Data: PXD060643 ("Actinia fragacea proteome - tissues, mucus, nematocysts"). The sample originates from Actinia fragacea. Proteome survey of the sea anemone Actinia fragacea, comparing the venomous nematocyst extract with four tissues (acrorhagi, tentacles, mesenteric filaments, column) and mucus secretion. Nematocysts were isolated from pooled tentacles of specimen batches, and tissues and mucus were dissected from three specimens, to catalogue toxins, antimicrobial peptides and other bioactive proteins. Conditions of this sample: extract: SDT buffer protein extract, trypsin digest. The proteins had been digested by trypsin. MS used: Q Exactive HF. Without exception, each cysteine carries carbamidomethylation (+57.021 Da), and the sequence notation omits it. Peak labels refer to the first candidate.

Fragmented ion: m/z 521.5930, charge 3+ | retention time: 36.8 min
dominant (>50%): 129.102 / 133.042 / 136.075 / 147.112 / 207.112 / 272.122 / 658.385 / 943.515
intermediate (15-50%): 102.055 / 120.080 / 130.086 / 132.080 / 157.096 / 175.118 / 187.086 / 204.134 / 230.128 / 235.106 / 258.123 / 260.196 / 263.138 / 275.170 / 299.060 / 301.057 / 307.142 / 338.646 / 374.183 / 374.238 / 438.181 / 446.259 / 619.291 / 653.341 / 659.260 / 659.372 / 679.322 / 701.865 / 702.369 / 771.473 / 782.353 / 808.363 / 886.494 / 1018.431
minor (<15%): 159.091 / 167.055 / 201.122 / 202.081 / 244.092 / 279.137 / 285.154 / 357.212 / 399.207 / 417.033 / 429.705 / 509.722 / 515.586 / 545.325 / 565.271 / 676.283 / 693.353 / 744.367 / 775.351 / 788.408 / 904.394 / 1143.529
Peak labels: {"y1 +K": 147.112, "y2 +L": 260.196, "y4 +GE": 446.259, "y5 +V": 545.325, "y6 +N": 659.372, "y7 +E": 788.408, "y11^2+": 653.341, "y12^2+ +P": 701.865, "b5": 676.283, "b5^2+": 338.646, "b6 +V": 775.351, "b7 +E": 904.394, "b8 +N": 1018.431, "b8^2+": 509.722, "y1-H2O": 129.102, "y1-NH3": 130.086, "y12-NH3^2+": 693.353, "b5-NH3": 659.260, "a1": 133.042, "precursor-H2O^3+": 515.586, "internal PFRDVE": 744.367, "immonium E": 102.055, "immonium F": 120.080, "y12^2+ isotope": 702.369}
Suggested sequence: CPFRDVENVGELK
Probability: 0.99
Close rivals: none
Modifications: only the fixed ones
Elemental formula: C67H107N19O22S
Intensity explained: 38%
Measured neutral mass: 1561.757 Da
Stretches of unproven order: F3-D5, G10-E11